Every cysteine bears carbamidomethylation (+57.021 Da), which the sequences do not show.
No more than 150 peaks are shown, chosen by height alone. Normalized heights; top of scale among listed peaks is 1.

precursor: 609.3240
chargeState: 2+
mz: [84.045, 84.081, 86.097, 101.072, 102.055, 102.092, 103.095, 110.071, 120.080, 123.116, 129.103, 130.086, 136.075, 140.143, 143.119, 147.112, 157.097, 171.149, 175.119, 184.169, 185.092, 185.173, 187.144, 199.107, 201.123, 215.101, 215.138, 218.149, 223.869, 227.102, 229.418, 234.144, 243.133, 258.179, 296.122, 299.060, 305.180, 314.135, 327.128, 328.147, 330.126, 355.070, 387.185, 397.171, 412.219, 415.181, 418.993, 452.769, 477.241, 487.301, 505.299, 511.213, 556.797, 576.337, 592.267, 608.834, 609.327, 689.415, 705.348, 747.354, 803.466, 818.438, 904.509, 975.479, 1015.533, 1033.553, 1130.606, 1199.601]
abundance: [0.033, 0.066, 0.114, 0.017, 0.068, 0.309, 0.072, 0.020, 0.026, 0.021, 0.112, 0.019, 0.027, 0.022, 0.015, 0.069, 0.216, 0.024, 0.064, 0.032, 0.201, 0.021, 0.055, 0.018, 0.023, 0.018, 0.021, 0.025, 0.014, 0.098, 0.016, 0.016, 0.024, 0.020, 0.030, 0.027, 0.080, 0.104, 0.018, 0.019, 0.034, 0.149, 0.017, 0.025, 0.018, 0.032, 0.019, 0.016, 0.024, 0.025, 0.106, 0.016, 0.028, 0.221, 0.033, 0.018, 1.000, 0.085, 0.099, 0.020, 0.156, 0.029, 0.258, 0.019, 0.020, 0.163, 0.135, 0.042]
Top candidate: SPETNIASLSAK (99%)
PTMs: none | Molecular formula: C51H88N14O20 | Precursor error: +2.9 ppm | Explained intensity: 71% | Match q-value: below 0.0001 | Measured neutral mass: 1216.633 Da | Stretches of unproven order: S8-L9
Annotated peaks:
609.327 → p++
904.509 → y(9)+
576.337 → y(6)+
157.097 → a(2)+
185.092 → b(2)+
1033.553 → y(10)+
803.466 → y(8)+
1130.606 → y(11)+
86.097 → L/I immonium
129.103 → y(1)-H2O+
505.299 → y(5)+
314.135 → b(3)+
227.102 → PE internal
689.415 → y(7)+
305.180 → y(3)+
147.112 → y(1)+
102.055 → E immonium
84.081 → K-NH3 immonium
84.045 → E-H2O immonium
415.181 → b(4)+
296.122 → b(3)-H2O+
556.797 → y(11)-H2O++
397.171 → b(4)-H2O+
218.149 → y(2)+
201.123 → y(2)-NH3+
1015.533 → y(10)-H2O+
328.147 → PET internal
130.086 → y(1)-NH3+
199.107 → PE-CO internal
387.185 → a(4)+
511.213 → b(5)-H2O+

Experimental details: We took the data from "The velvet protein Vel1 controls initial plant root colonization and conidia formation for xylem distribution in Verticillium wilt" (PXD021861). The sample derives from Verticillium dahliae JR2. Recorded for this sample: strain: JR2; material: mycelium; medium: potato dextrose medium; time: 72 h growth; extract: GFP-Trap affinity pull-down. The enzyme used for digestion was trypsin. Source instrument: Q Exactive HF. The peak lists were processed by MaxQuant, which moves fragments of known charge to their 1+ m/z.